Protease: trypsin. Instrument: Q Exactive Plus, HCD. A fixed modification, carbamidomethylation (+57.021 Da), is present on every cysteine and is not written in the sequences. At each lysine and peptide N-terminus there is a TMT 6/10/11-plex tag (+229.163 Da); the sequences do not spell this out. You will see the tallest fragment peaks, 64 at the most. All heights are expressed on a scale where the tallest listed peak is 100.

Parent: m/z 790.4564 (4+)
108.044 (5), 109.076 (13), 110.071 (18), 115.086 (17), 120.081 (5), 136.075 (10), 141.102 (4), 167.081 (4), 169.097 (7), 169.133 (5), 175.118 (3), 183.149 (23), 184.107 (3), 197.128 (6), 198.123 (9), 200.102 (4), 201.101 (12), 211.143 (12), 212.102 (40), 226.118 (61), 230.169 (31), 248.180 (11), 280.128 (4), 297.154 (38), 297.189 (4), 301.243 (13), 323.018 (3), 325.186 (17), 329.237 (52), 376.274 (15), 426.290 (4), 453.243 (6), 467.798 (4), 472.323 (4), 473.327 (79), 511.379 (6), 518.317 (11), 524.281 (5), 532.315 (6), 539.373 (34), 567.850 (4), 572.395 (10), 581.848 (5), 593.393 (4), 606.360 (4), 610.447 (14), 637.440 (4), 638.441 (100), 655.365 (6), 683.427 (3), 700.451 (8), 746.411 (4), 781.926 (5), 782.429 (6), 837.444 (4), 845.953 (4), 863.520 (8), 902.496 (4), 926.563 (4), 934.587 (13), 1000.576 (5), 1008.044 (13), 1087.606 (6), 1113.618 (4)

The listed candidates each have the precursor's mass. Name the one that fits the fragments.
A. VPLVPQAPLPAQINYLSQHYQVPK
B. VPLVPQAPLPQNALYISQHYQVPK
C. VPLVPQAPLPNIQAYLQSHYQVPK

Answer: C

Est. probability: 99%
Identified fragments:
110.071 → imm(H)
136.075 → imm(Y)
141.102 → int. AP-CO
169.097 → int. AP
169.133 → int. VP-CO
183.149 → int. PL-CO
184.107 → int. PN-CO
197.128 → int. VP
198.123 → int. PQ-CO
200.102 → int. QA
211.143 → int. PL
212.102 → int. PN
226.118 → int. PQ
230.169 → whole tag
297.154 → int. PQA
301.243 → a1
325.186 → int. VPQ
329.237 → b1
376.274 → y1
426.290 → b2
453.243 → int. PNIQ
473.327 → y2
511.379 → a3
524.281 → int. PNIQA
539.373 → b3
572.395 → y3
606.360 → int. PLVPQA
610.447 → a4
638.441 → b4
683.427 → y4-NH3
700.451 → y4
746.411 → y10++
781.926 → y11++
782.429 → y11++ 13C
837.444 → y12-NH3++
845.953 → y12++
863.520 → y5
902.496 → y13++
934.587 → b7
1000.576 → y6
1008.044 → y15++
1087.606 → y7